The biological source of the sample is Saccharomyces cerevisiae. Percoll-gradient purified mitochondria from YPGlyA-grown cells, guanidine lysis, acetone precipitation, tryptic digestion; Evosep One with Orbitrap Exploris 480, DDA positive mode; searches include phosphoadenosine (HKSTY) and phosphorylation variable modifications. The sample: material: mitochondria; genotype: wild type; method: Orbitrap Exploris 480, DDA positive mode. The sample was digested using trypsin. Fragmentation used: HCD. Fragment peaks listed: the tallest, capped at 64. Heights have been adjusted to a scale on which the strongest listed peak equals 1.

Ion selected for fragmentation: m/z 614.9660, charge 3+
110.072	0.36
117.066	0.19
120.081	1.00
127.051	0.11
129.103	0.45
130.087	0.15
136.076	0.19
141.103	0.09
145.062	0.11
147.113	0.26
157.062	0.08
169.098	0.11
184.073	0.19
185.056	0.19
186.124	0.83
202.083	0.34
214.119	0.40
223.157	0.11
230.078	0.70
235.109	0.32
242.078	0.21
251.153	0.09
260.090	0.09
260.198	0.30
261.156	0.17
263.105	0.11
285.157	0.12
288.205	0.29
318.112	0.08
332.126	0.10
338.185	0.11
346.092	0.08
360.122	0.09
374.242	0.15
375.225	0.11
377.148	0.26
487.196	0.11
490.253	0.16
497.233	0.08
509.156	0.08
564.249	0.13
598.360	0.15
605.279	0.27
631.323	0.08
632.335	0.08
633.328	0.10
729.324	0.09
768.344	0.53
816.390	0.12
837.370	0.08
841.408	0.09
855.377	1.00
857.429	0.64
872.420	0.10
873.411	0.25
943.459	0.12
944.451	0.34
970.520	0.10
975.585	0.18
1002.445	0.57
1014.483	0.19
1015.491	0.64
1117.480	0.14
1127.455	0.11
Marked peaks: 110.072 is H immonium; 117.066 is a_2; 120.081 is F immonium; 127.051 is b_2-H2O; 129.103 is y_1-H2O; 130.087 is y_1-NH3; 145.062 is b_2; 147.113 is y_1; 242.078 is b_3-H2O; 260.090 is b_3; 338.185 is int. TVH; 841.408 is y_14-NH3²⁺; 855.377 is b_8-H2O; 857.429 is y_7; 970.520 is y_8
Match: GSDFETVHIPNTNHFK [fairly high]
Mods: none
Elemental formula: C82H119N23O26
Calculated mass: 1841.8697 Da
Precursor error: +3.5 ppm
Backbone bonds with an ion: 5 of 15
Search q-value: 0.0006
Protein match: Protein FMP32, mitochondrial (FMP32, P43557)
Taxon: Saccharomyces cerevisiae
Specificity: one end was not made by the enzyme